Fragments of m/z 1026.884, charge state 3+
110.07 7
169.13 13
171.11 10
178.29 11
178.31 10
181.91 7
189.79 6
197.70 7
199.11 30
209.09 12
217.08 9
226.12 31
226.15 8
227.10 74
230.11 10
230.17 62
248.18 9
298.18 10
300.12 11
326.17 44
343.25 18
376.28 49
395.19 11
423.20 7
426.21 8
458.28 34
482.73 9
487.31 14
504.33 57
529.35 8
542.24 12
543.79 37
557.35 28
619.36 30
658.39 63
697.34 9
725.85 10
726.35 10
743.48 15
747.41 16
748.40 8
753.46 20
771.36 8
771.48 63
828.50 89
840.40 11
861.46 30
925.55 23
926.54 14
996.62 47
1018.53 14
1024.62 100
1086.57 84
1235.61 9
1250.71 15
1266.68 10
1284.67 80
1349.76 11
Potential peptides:
#1 (tmt)-LDVTLGPVPEVSETQPTPQNQDQK(tmt) - confident, 99%
Calculated monoisotopic mass: 3077.6287 Da
Bond coverage: 16 of 23
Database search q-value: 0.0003
Protein match: Probable rRNA-processing protein EBP2 (Ebna1bp2, Q9D903)
Location: 70-93
Measured neutral mass: 3077.630 Da
Residues whose order the peaks leave open: P9-E10, V11-Q15, P16-T17, P18-Q19
Annotation: 376.28 is y(1), 504.33 is y(2), 619.36 is y(3), 747.41 is y(4), 861.46 is y(5), 1086.57 is y(7), 543.79 is y(7)(2+), 1284.67 is y(9), 343.25 is b(1), 458.28 is b(2), 557.35 is b(3), 658.39 is b(4), 771.48 is b(5), 828.50 is b(6), 925.55 is b(7), 1024.62 is b(8), 1250.71 is b(10), 487.31 is y(2)-17, 753.46 is b(5)-18, 529.35 is a(3), 743.48 is a(5), 996.62 is a(8), 171.11 is internal LG, 199.11 is internal PT, 209.09 is internal PE-18, 217.08 is internal SE, 226.12 is internal QP, 227.10 is internal PE, 230.11 is internal TQ, 326.17 is internal VPE, 542.24 is internal PEVSE, 230.17 is cleaved tag

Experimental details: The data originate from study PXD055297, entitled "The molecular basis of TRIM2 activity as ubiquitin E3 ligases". Species in the dataset: Homo sapiens and Mus musculus. The study identifies ubiquitination substrates of the E3 ligase TRIM2 with ubiquitin-specific proximity labelling and TMT proteomics in transfected HEK293-T cells, maps TMEM106B ubiquitination sites and interactors, and profiles the full proteome of wild type versus TRIM2/TRIM3 double knockout mouse stem cell-derived neurons. Sample conditions: method: TMT isobaric labelling, high pH reversed-phase fractionation, nanoLC-MS/MS DDA; fraction: fraction 11. Proteins were cut into peptides with trypsin. Spectra were acquired by HCD fragmentation.